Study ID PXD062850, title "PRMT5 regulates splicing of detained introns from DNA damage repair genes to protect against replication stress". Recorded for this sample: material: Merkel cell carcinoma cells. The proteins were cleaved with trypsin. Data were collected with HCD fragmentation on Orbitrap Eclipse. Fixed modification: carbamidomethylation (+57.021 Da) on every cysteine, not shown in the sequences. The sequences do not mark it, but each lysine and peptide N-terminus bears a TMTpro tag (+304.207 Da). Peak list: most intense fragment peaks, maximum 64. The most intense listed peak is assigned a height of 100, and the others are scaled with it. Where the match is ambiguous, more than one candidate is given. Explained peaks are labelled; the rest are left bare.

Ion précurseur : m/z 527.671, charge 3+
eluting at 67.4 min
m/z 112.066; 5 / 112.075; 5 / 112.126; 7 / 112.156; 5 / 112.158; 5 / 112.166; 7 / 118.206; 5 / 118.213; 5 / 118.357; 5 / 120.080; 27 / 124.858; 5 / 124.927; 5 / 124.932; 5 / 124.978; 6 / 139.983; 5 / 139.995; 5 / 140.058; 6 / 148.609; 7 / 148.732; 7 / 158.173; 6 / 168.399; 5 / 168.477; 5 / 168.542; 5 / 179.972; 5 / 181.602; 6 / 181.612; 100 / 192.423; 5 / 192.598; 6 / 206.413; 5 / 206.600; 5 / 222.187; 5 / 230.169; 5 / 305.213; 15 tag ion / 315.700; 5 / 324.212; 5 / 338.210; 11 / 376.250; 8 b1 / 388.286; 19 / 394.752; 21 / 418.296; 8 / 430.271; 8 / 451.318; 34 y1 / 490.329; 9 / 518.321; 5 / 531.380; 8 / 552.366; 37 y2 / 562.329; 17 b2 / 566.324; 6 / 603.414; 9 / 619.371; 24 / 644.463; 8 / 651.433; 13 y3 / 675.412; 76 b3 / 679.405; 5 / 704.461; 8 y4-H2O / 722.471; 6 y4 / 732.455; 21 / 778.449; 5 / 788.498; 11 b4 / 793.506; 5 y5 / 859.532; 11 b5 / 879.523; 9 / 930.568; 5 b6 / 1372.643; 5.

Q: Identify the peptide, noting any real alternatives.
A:
* AWLIAAVTK | 99%

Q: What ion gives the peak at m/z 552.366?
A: m/z 552.366: y2, the last 2 residues (TK), charge 1+.

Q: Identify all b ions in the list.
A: b1, b2, b3, b4, b5 and b6.